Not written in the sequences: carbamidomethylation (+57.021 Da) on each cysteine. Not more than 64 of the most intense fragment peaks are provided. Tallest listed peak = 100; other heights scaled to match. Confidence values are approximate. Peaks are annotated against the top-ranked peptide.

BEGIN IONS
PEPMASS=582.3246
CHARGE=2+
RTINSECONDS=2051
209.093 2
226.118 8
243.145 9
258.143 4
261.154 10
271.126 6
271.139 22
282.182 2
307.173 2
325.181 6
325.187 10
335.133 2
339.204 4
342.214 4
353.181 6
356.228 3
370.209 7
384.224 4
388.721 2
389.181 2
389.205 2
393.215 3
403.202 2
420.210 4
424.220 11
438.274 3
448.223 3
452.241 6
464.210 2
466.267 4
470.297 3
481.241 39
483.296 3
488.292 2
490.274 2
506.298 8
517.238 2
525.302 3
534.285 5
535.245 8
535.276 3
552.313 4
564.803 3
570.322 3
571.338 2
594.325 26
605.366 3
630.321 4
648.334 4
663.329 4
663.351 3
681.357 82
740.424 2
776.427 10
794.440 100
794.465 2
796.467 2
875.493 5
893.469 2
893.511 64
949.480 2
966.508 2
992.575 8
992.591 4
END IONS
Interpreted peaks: 261.15 -> y2, 424.22 -> y3, 481.24 -> y4, 594.33 -> y5, 681.36 -> y6, 794.44 -> y7, 893.51 -> y8, 992.58 -> y9, 271.14 -> b3, 370.21 -> b4, 483.30 -> b5, 570.32 -> b6, 740.42 -> b8, 464.21 -> y4-NH3, 663.35 -> y6-H2O, 776.43 -> y7-H2O, 388.72 -> y7-H2O++, 389.21 -> y7-NH3++, 875.49 -> y8-H2O, 353.18 -> b4-NH3, 466.27 -> b5-NH3, 552.31 -> b6-H2O, 243.15 -> a3, 342.21 -> a4, 258.14 -> SLG internal, 335.13 -> GYN internal, 448.22 -> LGYN internal
Candidates, best first:
1. GNVVLSLGYNK	very high, 99%
PTMs: none; Matched intensity: 76%; Backbone bonds with an ion: 8 of 10; Protein match: TonB-dependent receptor (CCNA_02910, A0A0H3CBS1); Organism: Caulobacter vibrioides; Measured neutral mass: 1162.635 Da; Order not fixed by the main ion series: G1-N2, N10-K11

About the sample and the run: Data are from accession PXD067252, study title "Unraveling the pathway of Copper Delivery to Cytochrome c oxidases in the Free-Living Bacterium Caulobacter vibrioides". Organism of origin: Caulobacter vibrioides NA1000. Experimental condition: strain: NA1000; material: whole cells. The digestion used trypsin. The instrument was timsTOF Pro.